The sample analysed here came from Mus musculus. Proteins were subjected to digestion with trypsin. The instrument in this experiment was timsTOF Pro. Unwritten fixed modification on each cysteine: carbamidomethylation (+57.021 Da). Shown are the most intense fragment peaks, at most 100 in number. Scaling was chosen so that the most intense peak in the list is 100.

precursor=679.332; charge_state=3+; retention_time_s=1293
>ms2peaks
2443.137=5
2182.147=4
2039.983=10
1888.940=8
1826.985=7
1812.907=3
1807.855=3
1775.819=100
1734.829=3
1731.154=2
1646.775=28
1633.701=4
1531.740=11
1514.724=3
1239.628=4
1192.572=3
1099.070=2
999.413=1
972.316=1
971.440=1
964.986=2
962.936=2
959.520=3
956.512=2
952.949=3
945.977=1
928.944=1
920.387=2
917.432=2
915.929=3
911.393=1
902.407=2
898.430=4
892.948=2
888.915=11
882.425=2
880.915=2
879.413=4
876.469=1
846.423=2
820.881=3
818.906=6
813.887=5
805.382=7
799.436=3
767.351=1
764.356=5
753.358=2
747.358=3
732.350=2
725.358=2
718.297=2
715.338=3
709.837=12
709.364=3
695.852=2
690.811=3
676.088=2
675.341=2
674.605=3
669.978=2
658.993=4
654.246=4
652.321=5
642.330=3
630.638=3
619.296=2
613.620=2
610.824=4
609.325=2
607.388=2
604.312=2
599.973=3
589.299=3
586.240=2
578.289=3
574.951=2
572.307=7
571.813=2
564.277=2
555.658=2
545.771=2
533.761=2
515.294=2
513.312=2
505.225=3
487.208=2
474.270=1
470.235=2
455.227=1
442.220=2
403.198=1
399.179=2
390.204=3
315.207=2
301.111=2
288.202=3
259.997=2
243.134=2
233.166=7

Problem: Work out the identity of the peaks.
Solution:
mz,ion
233.166,a2
243.134,internal IE
288.202,y2
390.204,b3
403.198,y6++
505.225,b4
619.296,y5
652.321,y10++
709.837,y11++
715.338,b6-H2O
805.382,y6
879.413,y14-H2O++
1514.724,y12-NH3
1531.740,y12
1646.775,y13
1775.819,y14
1888.940,y15

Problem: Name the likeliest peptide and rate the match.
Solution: FIEDLDENRVWESDIR, probability 99%

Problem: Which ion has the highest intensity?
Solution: The ion at m/z 1775.819 is y14, corresponding to the last 14 residues (EDLDENRVWESDIR), charge 1+.

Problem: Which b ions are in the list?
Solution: b3 and b4.

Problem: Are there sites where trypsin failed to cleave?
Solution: 1, C-terminal to R9.